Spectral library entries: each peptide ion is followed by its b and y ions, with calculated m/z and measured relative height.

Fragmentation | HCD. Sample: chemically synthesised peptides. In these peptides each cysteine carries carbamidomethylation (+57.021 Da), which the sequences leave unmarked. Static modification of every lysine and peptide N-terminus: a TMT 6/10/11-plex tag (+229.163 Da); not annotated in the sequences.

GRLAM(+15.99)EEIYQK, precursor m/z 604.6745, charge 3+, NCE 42
222.150 35 b2^2
252.671 3 y2^2
278.692 5 b3^2
287.192 3 b1
314.211 10 b4^2
334.202 5 y3^2
376.276 100 y1
387.728 2 b5^2
443.293 6 b2
452.250 6 b6^2
504.334 70 y2
516.771 18 b7^2
556.377 1 b3
573.313 4 b8^2
627.414 3 b4
654.845 1 b9^2
667.398 60 y3
780.482 14 y4
909.524 6 y5
1032.535 3 b7
1038.567 4 y6
1436.740 1 b10

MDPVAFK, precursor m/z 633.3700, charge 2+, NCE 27
361.211 13 b1
376.276 8 y1
476.238 100 b2
523.344 8 y2
594.381 10 y3
672.359 5 b4
693.450 2 y4
743.396 4 b5
790.502 79 y5
890.464 3 b6
905.529 8 y6

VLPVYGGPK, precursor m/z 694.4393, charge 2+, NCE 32
329.239 85 b1
376.276 3 y1
442.323 100 b2
473.328 15 y2
473.782 7 y7^2
530.350 13 y3
539.375 3 b3
587.371 20 y4
638.444 8 b4
750.435 14 y5
801.507 4 b5
849.503 3 y6
858.529 2 b6
915.550 2 b7
946.556 41 y7
1059.640 11 y8

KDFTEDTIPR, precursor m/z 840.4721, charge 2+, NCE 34
175.119 22 y1
272.172 45 y2
385.256 9 y3
486.303 100 y4
540.310 5 b5^2
587.428 12 b1
597.824 63 b6^2
601.330 14 y5
648.348 22 b7^2
702.455 28 b2
704.890 3 b8^2
730.373 3 y6
849.523 5 b3
950.571 4 b4
978.489 35 y8
1079.614 7 b5
1093.516 10 y9
1194.641 40 b6
1295.688 9 b7
1408.772 4 b8

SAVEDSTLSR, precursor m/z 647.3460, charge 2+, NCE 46
175.119 95 y1
262.151 20 y2
317.202 50 b1
375.235 12 y3
388.239 75 b2
476.283 9 y4
487.308 65 b3
563.315 100 y5
616.350 41 b4
678.342 18 y6
731.377 81 b5
807.384 7 y7
818.409 28 b6
906.453 5 y8
919.457 9 b7
977.490 6 y9

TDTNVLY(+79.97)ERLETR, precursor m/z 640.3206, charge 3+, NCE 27
175.119 10 y1
276.167 100 y2
331.218 1 b1
337.701 18 y5^2
402.222 10 y6^2
405.209 3 y3
446.245 20 b2
518.293 5 y4
523.737 5 y7^2
547.292 2 b3
580.279 7 y8^2
629.813 3 y9^2
661.335 17 b4
686.835 2 y10^2
701.334 7 b9^2
737.359 24 y11^2
757.876 4 b10^2
760.404 12 b5
794.872 2 y12^2
822.398 80 b11^2
872.921 4 b12^2
1159.551 2 y8
1245.560 3 b8

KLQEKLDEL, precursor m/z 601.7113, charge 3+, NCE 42
132.102 14 y1
294.218 100 b1^2
350.760 52 b2^2
414.789 95 b3^2
479.310 95 b4^2
587.428 43 b1
657.939 52 b5^2
714.481 5 b6^2
771.995 19 b7^2
828.571 19 b3
846.513 43 y5
957.613 29 b4
975.556 29 y6
1103.615 19 y7
1216.699 33 y8

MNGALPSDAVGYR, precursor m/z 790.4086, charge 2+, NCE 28
175.119 20 y1
338.182 3 y2
361.211 31 b1
395.204 6 y3
475.254 14 b2
494.272 3 y4
532.275 8 b3
565.309 100 y5
603.312 28 b4
680.336 1 y6
716.396 69 b5
767.368 2 y7
864.421 40 y8
900.481 2 b7
977.505 10 y9
1015.508 51 b8
1048.542 4 y10
1086.545 8 b9
1105.564 10 y11
1185.614 9 b10
1219.607 21 y12
1242.635 4 b11
1405.698 5 b12

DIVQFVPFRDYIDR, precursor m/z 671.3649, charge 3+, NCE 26
175.119 72 y1
345.197 6 b1
458.281 3 b2
541.275 4 y8^2
557.350 3 b3
566.293 21 y4
664.343 2 y10^2
681.320 2 y5
685.408 13 b4
723.901 46 b10^2
728.373 1 y11^2
777.907 3 y12^2
805.432 2 b11^2
832.477 13 b5
834.449 8 y13^2
861.974 4 b12^2
919.488 100 b13^2
931.545 8 b6
1081.542 1 y8